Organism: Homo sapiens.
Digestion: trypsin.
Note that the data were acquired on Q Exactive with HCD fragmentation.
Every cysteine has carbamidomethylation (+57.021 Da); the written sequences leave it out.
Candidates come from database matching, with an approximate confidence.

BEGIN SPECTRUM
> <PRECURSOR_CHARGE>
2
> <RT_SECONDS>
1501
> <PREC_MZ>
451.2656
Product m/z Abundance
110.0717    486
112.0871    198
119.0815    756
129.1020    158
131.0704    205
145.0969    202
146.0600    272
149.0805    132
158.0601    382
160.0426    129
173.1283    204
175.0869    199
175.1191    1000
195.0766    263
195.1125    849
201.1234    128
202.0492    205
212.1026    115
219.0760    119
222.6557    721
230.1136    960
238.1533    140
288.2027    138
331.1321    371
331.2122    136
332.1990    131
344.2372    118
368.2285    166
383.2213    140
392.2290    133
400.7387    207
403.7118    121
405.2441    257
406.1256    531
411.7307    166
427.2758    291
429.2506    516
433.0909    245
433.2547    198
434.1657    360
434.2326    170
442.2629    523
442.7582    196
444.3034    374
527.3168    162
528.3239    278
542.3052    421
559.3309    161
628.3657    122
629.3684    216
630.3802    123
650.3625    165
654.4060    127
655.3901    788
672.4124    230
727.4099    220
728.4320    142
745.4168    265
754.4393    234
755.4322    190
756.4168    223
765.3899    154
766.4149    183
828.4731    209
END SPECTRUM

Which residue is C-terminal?
Arginine, written R.

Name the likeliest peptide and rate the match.
TQLDLRR
Match confidence: almost certain

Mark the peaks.
112.0871 imm R-17; 175.1191 y1; 212.1026 b2-18; 230.1136 b2; 392.2290 y6-17^2; 400.7387 y6^2; 427.2758 y3-17; 442.2629 prec-18^2; 444.3034 y3; 542.3052 y4-17; 559.3309 y4; 654.4060 y5-18; 655.3901 y5-17; 672.4124 y5; 727.4099 b6

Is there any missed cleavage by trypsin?
The number of missed sites is 1: after R6.